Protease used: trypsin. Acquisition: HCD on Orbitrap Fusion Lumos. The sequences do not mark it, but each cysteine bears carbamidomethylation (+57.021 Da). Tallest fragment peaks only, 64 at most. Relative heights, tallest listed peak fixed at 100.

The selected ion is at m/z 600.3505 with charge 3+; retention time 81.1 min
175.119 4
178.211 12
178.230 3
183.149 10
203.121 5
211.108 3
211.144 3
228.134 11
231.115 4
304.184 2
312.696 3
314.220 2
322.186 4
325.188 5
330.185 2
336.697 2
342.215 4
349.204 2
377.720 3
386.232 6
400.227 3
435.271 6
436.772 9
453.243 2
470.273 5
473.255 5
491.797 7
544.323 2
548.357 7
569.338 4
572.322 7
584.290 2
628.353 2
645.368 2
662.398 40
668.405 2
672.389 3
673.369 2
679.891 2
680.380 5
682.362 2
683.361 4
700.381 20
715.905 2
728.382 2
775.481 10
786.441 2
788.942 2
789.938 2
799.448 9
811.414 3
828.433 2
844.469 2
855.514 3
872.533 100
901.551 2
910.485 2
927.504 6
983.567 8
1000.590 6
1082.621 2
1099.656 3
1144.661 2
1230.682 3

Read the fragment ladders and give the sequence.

Precursor neutral mass is 1798.030 Da (m/z 600.3505, charge state 3+).

y ladder, starting at 19.018 for water plus a proton, read from the C-terminus:
y1 175.119: +156.101 = R
y2 322.186: +147.067 = F
y3 435.271: +113.085 = L/I
y4 548.357: +113.086 = L/I
y5 662.398: +114.041 = N
y6 775.481: +113.083 = L/I
y7 872.533: +97.052 = P
y8 1000.590: +128.057 = Q
y9 1099.656: +99.066 = V
y10 1230.682: +131.026 = M
Remainder from the last y ion to MH+: 568.35 = an unresolved gap

b ladder, read from the N-terminal end, beginning with a proton (1.007):
b2 228.134: +227.127 = a gap consistent with A + R, or L/I + N, or Q + V
b? 470.273: +242.139 = a gap consistent with E + L/I, or K + N
b? 569.338: +99.065 = V
b? 700.381: +131.043 = M
b? 799.448: +99.067 = V
b? 927.504: +128.056 = Q

That gives (227.127 Da)(242.139 Da)VMVQPLNLLFR; these steps do not settle the rest. L stands for leucine or isoleucine, which have the same mass.

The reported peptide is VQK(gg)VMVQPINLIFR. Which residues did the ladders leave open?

Gap 227.127 -> VQ (227.127)
Gap 242.139 -> K(gg) (242.138)
Peptide mass: 1798.029 Da (calculated).

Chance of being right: 99%
Matched peaks:
  175.119 y(1)
  322.186 y(2)
  435.271 y(3)
  548.357 y(4)
  662.398 y(5)
  775.481 y(6)
  872.533 y(7)
  436.772 y(7)++
  1000.590 y(8)
  1099.656 y(9)
  1230.682 y(10)
  228.134 b(2)
  470.273 b(3)
  569.338 b(4)
  700.381 b(5)
  799.448 b(6)
  400.227 b(6)++
  927.504 b(7)
  645.368 y(5)-NH3
  855.514 y(7)-NH3
  983.567 y(8)-NH3
  1082.621 y(9)-NH3
  211.108 b(2)-NH3
  453.243 b(3)-NH3
  682.362 b(5)-H2O
  683.361 b(5)-NH3
  910.485 b(7)-NH3
  672.389 a(5)
  183.149 internal PI-CO
  203.121 internal VM-CO
  211.144 internal PI
  231.115 internal VM
  314.220 internal K(gg)V-CO
  325.188 internal VQP
  330.185 internal VMV
  342.215 internal K(gg)V
  473.255 internal K(gg)VM
  572.322 internal K(gg)VMV